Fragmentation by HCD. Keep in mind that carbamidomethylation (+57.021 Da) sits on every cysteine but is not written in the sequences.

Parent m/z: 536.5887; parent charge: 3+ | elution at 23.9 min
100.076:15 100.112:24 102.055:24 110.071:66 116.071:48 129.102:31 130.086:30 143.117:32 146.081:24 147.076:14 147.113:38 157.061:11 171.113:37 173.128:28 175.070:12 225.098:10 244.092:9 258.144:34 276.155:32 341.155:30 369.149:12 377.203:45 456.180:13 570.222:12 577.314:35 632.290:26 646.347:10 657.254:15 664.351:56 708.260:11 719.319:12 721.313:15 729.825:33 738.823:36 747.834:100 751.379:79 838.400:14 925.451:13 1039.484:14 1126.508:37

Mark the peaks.
* 147.113 = y1 +K
* 276.155 = y2 +E
* 377.203 = y3 +T
* 577.314 = y5 +SL
* 664.351 = y6 +S
* 751.379 = y7 +S
* 838.400 = y8 +S
* 925.451 = y9 +S
* 1039.484 = y10 +N
* 1126.508 = y11 +S
* 632.290 = y12++ +H
* 719.319 = y14++ +SS
* 747.834 = y15++ +G
* 171.113 = b2 +LG
* 258.144 = b3 +S
* 129.102 = y1-H2O
* 130.086 = y1-NH3
* 646.347 = y6-H2O
* 738.823 = y15-H2O++
* 143.117 = a2
* 147.076 = SS-CO internal
* 157.061 = SS-H2O internal
* 175.070 = SS internal
* 225.098 = SH internal
* 369.149 = GSSH internal
* 102.055 = immonium E
* 110.071 = immonium H

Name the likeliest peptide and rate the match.
* LGSSHSNSSSSSLTEK (0.99)

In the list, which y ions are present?
y1, y2, y3, y5, y6, y7, y8, y9, y10, y11, y12, y14 and y15.

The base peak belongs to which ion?
It is y15++ at m/z 747.834: the last 15 residues (GSSHSNSSSSSLTEK), charge 2+.

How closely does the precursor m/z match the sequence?
m/z (calc) = 536.5884; error = +0.5 ppm.

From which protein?
Protein FAM76B (FAM76B, Q5HYJ3), residues 149 to 164.